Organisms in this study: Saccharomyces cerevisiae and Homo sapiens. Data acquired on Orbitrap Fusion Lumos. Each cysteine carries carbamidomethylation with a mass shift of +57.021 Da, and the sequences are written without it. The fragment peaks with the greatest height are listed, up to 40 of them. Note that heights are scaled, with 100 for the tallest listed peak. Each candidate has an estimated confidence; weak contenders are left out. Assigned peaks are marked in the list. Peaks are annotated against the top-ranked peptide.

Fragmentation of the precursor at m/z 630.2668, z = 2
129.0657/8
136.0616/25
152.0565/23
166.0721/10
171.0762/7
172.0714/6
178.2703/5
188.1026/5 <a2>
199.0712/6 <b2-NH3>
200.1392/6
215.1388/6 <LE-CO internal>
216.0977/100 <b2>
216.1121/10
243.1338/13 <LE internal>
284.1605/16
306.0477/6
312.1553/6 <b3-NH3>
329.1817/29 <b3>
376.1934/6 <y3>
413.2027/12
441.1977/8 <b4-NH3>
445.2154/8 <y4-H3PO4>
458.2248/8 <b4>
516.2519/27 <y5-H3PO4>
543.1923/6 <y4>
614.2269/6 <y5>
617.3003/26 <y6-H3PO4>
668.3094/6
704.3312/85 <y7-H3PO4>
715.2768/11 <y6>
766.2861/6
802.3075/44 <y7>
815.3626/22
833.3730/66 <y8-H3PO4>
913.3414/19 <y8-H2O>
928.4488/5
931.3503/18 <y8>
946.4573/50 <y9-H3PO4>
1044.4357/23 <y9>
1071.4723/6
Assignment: TNLESTAS[Phospho]NSR
ID confidence: 0.80
Alternative assignments: TNLESTASNS[Phospho]R, probability 0.20
The site of the modification is ambiguous.